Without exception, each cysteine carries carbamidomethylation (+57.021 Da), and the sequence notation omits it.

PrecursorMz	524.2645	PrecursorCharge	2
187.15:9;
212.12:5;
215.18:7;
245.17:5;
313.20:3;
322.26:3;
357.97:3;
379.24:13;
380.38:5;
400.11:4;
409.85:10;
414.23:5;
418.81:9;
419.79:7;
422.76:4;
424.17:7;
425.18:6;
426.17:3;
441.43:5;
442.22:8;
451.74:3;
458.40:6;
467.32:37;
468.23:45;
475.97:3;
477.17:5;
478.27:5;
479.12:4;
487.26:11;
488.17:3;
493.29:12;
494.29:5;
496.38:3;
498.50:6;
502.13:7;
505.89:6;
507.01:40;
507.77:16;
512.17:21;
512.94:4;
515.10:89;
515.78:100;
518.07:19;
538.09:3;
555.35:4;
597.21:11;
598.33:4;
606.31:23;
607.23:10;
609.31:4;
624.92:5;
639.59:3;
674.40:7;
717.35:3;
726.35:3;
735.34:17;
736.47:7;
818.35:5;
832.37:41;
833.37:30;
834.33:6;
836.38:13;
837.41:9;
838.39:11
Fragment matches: 212.12 [b2]; 313.20 [b3]; 322.26 [y2]; 379.24 [y3]; 409.85 [y7-18^2]; 414.23 [a4]; 418.81 [y7^2]; 424.17 [b4-18]; 442.22 [b4]; 467.32 [y8^2]; 493.29 [y4]; 494.29 [y4 isotope]; 515.10 [parent-18^2]; 555.35 [b5]; 606.31 [y5]; 607.23 [y5 isotope]; 717.35 [y6-18]; 726.35 [b7]; 735.34 [y6]; 736.47 [y6 isotope]; 818.35 [y7-18]; 836.38 [y7]; 837.41 [y7 isotope]
Call: NPTELNGFR (99%)
PTMs: none
Formula: C45H70N14O15
Theoretical neutral mass: 1046.5145 Da
Matched intensity: 38%
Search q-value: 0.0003
Neutral mass: 1046.514 Da
Order not fixed by the main ion series: F8-R9

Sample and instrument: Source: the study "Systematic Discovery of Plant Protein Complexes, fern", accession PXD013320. The sample was prepared from Ceratopteris richardii. Conditions of this sample: run type: fraction series; material: frond extract; extract: native extract, size exclusion chromatography. Protein cleavage by trypsin. Measured on Orbitrap Fusion. MS2 resolution: low (0.5 m/z tolerance).